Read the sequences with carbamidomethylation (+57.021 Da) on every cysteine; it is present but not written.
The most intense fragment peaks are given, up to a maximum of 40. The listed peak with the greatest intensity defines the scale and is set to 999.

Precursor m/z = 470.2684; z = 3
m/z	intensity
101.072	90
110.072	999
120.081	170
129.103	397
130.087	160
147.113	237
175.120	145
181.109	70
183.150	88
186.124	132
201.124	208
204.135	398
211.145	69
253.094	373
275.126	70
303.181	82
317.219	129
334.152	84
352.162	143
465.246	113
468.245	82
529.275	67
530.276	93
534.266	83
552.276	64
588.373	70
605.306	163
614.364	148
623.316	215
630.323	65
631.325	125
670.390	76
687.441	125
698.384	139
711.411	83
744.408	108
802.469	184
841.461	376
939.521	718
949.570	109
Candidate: LRLEGEPGALTPR, probability 0.90
Modified residues: none; Formula: C61H105N19O19; Calculated monoisotopic mass: 1407.7834 Da; Share of listed intensity explained: 8%; Bonds covered: 3 of 12; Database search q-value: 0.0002; Source protein: Transcription termination factor Rho (rho, A0ABY3YY75); Location: 400-412; Taxon: Streptomyces rimosus; Observed mass: 1407.783 Da; Residues whose order the peaks leave open: L1-E6, G8-P12
Identified fragments: 175.120 -> y1+, 614.364 -> y6+, 670.390 -> a6+, 698.384 -> b6+, 711.411 -> y7+

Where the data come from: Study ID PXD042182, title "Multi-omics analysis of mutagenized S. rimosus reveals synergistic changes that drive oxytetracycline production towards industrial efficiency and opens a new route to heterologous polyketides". organism=Streptomyces rimosus subsp. rimosus. Sample details: material: cells. Proteins were subjected to digestion with trypsin. MS instrument: Q Exactive HF. Note that fragments of known charge are reported as if singly charged.